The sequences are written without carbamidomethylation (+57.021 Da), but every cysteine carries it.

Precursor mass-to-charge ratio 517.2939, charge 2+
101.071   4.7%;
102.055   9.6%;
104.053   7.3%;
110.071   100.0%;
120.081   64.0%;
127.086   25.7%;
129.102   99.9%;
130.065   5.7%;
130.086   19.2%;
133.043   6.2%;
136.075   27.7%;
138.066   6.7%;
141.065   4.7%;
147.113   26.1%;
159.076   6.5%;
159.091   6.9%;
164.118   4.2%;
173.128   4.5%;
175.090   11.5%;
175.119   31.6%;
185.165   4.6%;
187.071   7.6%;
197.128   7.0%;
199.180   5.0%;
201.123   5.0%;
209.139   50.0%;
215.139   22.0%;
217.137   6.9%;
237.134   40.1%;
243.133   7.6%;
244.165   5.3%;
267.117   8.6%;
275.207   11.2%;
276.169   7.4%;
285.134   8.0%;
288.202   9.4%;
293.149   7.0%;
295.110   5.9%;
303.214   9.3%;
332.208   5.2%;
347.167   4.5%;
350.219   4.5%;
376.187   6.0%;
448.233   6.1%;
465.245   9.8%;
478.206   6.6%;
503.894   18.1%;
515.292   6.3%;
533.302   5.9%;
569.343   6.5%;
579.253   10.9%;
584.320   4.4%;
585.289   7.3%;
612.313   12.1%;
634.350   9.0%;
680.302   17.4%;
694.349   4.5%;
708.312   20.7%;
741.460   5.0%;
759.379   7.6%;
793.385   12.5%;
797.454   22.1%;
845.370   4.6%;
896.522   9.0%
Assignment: HVIDFFKK
Reliability: high, 99%
Formula: C51H76N12O11
Error: -2.3 ppm
Taxon: Homo sapiens
Fragment ions: y1 = 147.113, y2 = 275.207, y4 = 569.343, y6 = 797.454, y7 = 896.522, b2 = 237.134, b3 = 350.219, b4 = 465.245, b5 = 612.313, b6 = 759.379, y1-18 = 129.102, y1-17 = 130.086, b3-18 = 332.208, a2 = 209.139, a5 = 584.320, int FK = 276.169, int IDF = 376.187, imm. H = 110.071, imm. F = 120.081

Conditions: The sample was taken from Homo sapiens. Sample conditions: method: strong cation exchange fractionation; extract: strong cation exchange peptide fraction; fraction: SCX fraction X. Protease for the digest: trypsin. Peptides were fragmented with HCD.